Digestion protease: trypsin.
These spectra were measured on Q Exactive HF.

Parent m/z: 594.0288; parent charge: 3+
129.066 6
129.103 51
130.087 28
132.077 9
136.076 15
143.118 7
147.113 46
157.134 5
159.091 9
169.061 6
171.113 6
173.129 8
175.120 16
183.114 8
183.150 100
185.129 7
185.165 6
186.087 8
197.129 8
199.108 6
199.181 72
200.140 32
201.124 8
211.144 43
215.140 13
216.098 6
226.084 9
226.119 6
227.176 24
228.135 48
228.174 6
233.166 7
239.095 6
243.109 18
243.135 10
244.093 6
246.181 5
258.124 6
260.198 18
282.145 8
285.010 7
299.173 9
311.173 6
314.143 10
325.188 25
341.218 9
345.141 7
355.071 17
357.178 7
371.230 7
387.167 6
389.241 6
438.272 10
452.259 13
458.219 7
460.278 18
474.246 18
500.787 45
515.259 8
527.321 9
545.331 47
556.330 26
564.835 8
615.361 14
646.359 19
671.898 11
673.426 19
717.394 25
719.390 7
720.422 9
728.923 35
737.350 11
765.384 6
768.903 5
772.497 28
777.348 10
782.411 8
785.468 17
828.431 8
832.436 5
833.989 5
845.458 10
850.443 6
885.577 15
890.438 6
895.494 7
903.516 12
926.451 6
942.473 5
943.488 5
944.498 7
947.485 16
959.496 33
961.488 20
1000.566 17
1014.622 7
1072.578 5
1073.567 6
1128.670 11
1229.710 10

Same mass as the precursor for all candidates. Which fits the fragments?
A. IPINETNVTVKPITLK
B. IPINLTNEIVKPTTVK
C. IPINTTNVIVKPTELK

Candidate B. Matched b and y ions: 9 for A, 18 for B and 9 for C.

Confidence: 99%
Fragment assignments: 147.11 = y(1); 246.18 = y(2); 545.33 = y(5); 673.43 = y(6); 772.50 = y(7); 885.58 = y(8); 1014.62 = y(9); 1128.67 = y(10); 564.84 = y(10)^2; 1229.71 = y(11); 615.36 = y(11)^2; 671.90 = y(12)^2; 728.92 = y(13)^2; 785.47 = y(14)^2; 833.99 = y(15)^2; 556.33 = y(15)^3; 211.14 = b(2); 438.27 = b(4); 895.49 = b(8); 129.10 = y(1)-18; 130.09 = y(1)-17; 527.32 = y(5)-18; 183.15 = a(2); 325.19 = internal PIN; 341.22 = internal INL; 345.14 = internal TNE; 357.18 = internal NEI